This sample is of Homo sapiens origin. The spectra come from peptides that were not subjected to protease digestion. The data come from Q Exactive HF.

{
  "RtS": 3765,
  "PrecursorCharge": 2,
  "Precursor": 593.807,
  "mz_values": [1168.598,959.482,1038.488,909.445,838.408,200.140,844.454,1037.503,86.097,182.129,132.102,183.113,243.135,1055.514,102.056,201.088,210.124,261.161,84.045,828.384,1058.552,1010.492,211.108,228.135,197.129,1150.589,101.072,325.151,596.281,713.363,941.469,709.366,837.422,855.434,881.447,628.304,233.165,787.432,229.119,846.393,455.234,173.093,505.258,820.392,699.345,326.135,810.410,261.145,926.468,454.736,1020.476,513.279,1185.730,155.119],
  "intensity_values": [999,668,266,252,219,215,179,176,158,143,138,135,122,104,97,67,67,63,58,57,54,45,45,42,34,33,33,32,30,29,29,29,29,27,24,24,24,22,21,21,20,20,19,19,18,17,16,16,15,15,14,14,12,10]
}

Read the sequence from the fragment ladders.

Precursor at m/z 593.807 and 2+, hence neutral mass 1185.599 Da.

Start at 19.018 (water plus a proton) and follow the y series from the C-terminus:
y1 132.102: +113.084 = L/I
y2 261.145: +129.043 = E
y? 787.432: +526.287 = a gap that this step does not resolve
y? 844.454: +57.022 = G
y? 959.482: +115.028 = D
y? 1058.552: +99.070 = V
Subtract the last y ion from the whole peptide (MH+): 128.05 = Q

b ions: N-terminus first, starting mass one proton (1.007):
b2 228.135: +227.128 = a gap that could be A + R, or L/I + N, or Q + V
b? 855.434: +627.299 = a gap that this step does not resolve
b? 926.468: +71.034 = A
b? 1055.514: +129.046 = E
Spacing between the final b ion and MH+ minus water: 113.08 = L/I

Given the precursor mass, the b ion at 855.434 and the y ion at 787.432 break bonds that are 455.25 apart: a gap that this step does not resolve

So far the sequence reads QVDG<455.25>AEL, with masses in place of the unread parts. Leu and Ile weigh the same, so both are written L.

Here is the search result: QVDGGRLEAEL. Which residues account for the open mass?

455.25 = GRLE (calculated 455.249)
The whole peptide comes to 1185.599 Da, against 1185.599 measured.

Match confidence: 99%
Fragment ions:
84.05 → Imm-E-H2O
86.10 → Imm-L/I
101.07 → a1
102.06 → Imm-E
132.10 → y1
173.09 → internal EA-CO
200.14 → a2
201.09 → internal EA
210.12 → b2-H2O
211.11 → b2-NH3
228.14 → b2
243.14 → y2-H2O
261.15 → y2
325.15 → b3-H2O
326.14 → b3-NH3
454.74 → b9-H2O^2
596.28 → b6-NH3
709.37 → b7-NH3
787.43 → y7
837.42 → b8-H2O
838.41 → b8-NH3
844.45 → y8
855.43 → b8
909.45 → b9-NH3
926.47 → b9
941.47 → y9-H2O
959.48 → y9
1037.50 → b10-H2O
1038.49 → b10-NH3
1055.51 → b10
1058.55 → y10